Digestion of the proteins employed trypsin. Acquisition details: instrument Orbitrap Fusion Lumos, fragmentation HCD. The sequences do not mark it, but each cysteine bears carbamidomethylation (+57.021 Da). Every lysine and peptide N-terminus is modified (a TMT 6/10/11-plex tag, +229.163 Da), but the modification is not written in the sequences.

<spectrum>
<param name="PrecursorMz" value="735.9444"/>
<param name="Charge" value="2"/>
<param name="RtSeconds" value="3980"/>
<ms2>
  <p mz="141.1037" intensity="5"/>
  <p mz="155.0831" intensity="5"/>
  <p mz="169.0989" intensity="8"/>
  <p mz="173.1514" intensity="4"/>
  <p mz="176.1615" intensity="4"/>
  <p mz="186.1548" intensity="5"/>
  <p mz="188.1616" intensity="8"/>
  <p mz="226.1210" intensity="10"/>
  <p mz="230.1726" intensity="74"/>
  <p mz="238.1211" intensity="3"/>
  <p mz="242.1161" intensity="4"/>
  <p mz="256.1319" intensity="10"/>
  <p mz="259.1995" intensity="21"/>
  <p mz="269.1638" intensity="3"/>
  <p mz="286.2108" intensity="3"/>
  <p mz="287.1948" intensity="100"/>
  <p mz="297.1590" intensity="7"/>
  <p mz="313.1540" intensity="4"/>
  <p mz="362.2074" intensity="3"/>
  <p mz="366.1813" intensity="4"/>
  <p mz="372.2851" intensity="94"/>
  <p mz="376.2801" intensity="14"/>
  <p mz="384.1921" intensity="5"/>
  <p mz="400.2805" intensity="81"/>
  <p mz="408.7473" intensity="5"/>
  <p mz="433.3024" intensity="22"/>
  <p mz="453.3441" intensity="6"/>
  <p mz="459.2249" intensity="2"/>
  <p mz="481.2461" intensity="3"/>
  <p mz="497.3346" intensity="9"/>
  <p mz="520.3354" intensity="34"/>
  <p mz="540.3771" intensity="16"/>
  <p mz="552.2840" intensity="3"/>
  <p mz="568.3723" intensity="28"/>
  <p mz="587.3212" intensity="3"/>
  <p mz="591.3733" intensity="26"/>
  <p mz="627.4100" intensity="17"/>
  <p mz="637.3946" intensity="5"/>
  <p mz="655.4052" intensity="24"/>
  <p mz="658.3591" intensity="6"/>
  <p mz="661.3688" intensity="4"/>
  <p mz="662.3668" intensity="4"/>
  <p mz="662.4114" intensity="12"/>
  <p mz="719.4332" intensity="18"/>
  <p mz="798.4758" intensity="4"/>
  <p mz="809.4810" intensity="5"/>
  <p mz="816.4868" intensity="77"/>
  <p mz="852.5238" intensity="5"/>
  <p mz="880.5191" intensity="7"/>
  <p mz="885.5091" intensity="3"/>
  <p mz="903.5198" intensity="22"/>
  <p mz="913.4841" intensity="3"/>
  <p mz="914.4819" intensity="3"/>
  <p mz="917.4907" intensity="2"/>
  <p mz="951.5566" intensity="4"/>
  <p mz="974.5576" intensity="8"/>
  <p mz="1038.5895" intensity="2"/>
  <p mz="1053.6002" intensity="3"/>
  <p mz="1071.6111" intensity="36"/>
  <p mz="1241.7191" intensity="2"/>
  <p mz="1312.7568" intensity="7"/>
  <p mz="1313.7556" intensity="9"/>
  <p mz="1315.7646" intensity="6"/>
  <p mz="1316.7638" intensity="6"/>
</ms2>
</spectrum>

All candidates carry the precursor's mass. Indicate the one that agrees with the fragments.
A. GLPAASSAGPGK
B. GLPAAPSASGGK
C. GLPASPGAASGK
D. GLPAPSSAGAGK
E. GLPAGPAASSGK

Answer C: GLPASPGAASGK.

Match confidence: almost certain
Assigned peaks: internal PA-CO = 141.1037; internal PG = 155.0831; internal PA = 169.0989; internal PGA = 226.1210; cleaved tag = 230.1726; internal PAS-H2O = 238.1211; internal SPG = 242.1161; internal PAS = 256.1319; a1 = 259.1995; b1 = 287.1948; internal PGAA = 297.1590; internal ASPG = 313.1540; a2 = 372.2851; y1 = 376.2801; internal PGAAS = 384.1921; b2 = 400.2805; y7++ = 408.7473; y2 = 433.3024; internal PASPGA = 481.2461; b3 = 497.3346; y3 = 520.3354; a4 = 540.3771; b4 = 568.3723; y4 = 591.3733; a5 = 627.4100; b5-H2O = 637.3946; b5 = 655.4052; y5 = 662.4114; y6 = 719.4332; y7-H2O = 798.4758; b7 = 809.4810; y7 = 816.4868; a8 = 852.5238; b8 = 880.5191; y8-H2O = 885.5091; y8 = 903.5198; b9 = 951.5566; y9 = 974.5576; b10 = 1038.5895; y10-H2O = 1053.6002; y10 = 1071.6111